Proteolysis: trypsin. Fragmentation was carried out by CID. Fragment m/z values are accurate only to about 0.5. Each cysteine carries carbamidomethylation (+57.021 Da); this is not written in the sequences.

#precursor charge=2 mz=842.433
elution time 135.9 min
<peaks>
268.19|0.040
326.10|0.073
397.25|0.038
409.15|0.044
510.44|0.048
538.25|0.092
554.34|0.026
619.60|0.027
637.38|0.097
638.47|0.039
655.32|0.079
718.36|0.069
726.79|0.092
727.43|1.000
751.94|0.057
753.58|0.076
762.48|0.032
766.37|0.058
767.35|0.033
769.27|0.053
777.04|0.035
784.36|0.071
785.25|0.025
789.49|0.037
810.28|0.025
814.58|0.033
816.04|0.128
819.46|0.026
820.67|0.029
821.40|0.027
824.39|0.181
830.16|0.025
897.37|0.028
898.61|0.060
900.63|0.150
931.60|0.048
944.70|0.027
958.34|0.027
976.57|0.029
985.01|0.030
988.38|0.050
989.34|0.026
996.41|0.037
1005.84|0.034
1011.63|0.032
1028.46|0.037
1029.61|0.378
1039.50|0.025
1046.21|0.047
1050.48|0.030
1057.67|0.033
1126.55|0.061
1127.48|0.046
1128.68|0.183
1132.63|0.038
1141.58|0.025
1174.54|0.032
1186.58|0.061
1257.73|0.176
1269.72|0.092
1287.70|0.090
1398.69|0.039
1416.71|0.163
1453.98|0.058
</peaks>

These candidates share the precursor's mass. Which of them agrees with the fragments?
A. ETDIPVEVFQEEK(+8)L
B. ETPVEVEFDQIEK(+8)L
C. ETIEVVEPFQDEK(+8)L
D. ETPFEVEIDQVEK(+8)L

Final answer: B, ETPVEVEFDQIEK(+8)L.

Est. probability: 0.99
Ions assigned:
727.43  y(12)^2+
1029.61  y(8)
1128.68  y(9)
1257.73  y(10)
1416.71  b(12)
900.63  y(7)
637.38  b(6)-H2O
538.25  b(5)-H2O
1269.72  b(11)-H2O
1287.70  b(11)
655.32  b(6)
753.58  y(6)
784.36  b(7)
1453.98  y(12)
766.37  b(7)-H2O
510.44  y(4)
931.60  b(8)
268.19  y(2)
1398.69  b(12)-H2O
397.25  y(3)
1028.46  b(9)-H2O
767.35  b(7)-H2O isotope
1174.54  b(10)
1011.63  y(8)-H2O
785.25  b(7) isotope